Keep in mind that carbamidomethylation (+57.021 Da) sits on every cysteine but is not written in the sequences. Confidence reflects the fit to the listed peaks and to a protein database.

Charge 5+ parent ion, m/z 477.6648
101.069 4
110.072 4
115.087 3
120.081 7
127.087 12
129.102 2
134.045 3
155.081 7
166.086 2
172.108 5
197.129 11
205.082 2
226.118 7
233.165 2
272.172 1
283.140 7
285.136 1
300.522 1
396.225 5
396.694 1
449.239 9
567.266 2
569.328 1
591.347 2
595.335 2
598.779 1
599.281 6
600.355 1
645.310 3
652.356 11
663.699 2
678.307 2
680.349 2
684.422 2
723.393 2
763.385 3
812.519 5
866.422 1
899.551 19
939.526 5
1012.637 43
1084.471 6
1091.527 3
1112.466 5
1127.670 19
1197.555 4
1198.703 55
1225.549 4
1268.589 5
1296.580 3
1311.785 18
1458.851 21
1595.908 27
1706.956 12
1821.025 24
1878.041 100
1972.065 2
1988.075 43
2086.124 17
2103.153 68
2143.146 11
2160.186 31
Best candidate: (-17.03)-QLGPQGPQHFIADLSKKQRPR
How sure: 0.99
Alternatives: nothing close
Modifications: cyclisation to pyroglutamate on the N-terminus; Elemental formula: C106H170N34O29; Monoisotopic mass: 2383.2873 Da; Mass error: +0.1 ppm; Matched intensity: 85%; Cleavages seen: 14 of 20; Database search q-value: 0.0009; Species: Mus musculus
Explained peaks: 1878.041 [y16], 2103.153 [y18], 1198.703 [y10], 1988.075 [y17-H2O], 1012.637 [y8], 2160.186 [y19], 1595.908 [y13], 1821.025 [y15], 1458.851 [y12], 899.551 [y7], 1127.670 [y9], 1311.785 [y11], 2086.124 [y18-NH3], 127.087 [int(GP-CO)], 1706.956 [y14-NH3], 2143.146 [y19-NH3], 197.129 [a2], 155.081 [int(GP)], 120.081 [imm. F], 226.118 [int(PQ)], 283.140 [int(GPQ)], 396.225 [int(LGPQ)], 939.526 [y16^2+], 812.519 [y6], 110.072 [imm. H], 101.069 [imm. Q], 645.310 [int(PQGPQH)], 684.422 [y5], 272.172 [y2], 300.522 [y7^3+], 285.136 [int(HF)]

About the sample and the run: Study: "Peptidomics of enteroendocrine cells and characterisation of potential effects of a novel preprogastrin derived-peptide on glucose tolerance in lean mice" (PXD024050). The analysed material came from Mus musculus. Was there a digestion step? No, the peptides were measured without protease treatment. Acquired on Q Exactive.